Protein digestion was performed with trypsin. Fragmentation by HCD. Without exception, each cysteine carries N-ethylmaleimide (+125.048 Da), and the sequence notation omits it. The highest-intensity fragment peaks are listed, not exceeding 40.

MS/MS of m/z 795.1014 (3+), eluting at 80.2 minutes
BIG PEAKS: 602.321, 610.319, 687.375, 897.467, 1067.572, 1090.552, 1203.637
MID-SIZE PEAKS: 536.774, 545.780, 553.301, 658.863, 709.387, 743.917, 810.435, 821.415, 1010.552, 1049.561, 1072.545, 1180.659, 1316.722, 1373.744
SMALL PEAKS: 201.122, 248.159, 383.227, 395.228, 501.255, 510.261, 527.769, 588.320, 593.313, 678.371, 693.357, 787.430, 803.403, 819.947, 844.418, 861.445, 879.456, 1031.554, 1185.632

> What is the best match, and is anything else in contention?
EVVEHVQPTALLGLSTVGGTFTK
Posterior probability: 99%

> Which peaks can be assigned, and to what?
248.159 [y2], 395.228 [y3], 553.301 [y5], 610.319 [y6], 709.387 [y7], 810.435 [y8], 897.467 [y9], 1010.552 [y10], 1067.572 [y11], 1180.659 [y12], 693.357 [b6], 821.415 [b7], 510.261 [b9 2+], 1090.552 [b10], 545.780 [b10 2+], 1203.637 [b11], 602.321 [b11 2+], 1316.722 [b12], 658.863 [b12 2+], 1373.744 [b13], 687.375 [b13 2+], 743.917 [b14 2+], 787.430 [b15 2+], 879.456 [y9-H2O], 1049.561 [y11-H2O], 803.403 [b7-H2O], 501.255 [b9-H2O 2+], 1072.545 [b10-H2O], 536.774 [b10-H2O 2+], 1185.632 [b11-H2O], 593.313 [b11-H2O 2+], 678.371 [b13-H2O 2+], 201.122 [a2], 383.227 [PTAL internal]

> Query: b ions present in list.
b6, b7, b9, b10, b11, b12, b13, b14 and b15.

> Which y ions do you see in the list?
y2, y3, y5, y6, y7, y8, y9, y10, y11 and y12.